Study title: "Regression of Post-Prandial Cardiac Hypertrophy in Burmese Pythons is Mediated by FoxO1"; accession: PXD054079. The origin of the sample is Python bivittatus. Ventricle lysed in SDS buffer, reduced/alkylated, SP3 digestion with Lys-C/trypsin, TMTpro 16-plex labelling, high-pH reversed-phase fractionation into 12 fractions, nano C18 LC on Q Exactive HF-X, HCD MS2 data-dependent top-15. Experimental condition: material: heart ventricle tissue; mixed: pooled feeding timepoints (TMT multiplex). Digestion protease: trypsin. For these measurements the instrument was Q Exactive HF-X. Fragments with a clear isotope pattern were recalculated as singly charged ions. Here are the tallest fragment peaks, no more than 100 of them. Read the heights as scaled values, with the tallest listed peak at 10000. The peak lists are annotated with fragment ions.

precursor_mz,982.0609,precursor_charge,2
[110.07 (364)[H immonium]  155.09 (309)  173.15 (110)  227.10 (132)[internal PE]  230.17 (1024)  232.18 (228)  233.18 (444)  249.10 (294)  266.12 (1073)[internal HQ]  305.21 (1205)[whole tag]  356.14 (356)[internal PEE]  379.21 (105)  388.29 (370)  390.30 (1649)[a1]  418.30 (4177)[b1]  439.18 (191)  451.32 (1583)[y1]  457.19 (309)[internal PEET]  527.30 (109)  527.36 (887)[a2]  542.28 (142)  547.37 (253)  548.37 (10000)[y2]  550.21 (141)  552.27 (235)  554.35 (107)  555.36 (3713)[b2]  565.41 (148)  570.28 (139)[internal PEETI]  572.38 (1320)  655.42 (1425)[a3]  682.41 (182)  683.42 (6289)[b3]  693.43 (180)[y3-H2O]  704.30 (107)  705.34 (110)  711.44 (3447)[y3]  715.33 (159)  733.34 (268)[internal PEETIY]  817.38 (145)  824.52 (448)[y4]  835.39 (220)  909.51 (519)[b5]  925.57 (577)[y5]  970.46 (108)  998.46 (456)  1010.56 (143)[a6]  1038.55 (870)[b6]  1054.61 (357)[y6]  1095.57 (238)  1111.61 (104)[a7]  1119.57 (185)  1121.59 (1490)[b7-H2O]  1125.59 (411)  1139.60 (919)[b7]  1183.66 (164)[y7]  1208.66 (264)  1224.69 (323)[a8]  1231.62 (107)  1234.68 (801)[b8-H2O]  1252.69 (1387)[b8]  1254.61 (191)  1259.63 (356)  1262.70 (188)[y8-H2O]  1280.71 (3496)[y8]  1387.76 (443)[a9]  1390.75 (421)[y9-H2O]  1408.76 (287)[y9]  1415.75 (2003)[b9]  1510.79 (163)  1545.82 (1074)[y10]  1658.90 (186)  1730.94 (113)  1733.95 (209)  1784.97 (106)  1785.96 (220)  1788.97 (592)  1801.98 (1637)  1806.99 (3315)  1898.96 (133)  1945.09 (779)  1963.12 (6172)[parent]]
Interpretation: (tmtpro)-IHQPEETIYPK(tmtpro)
Match probability: 99%
Molecular formula: C78[13C]14H145N17[15N]4O25 | Precursor error: +0.0 ppm | Residues whose order the peaks leave open: none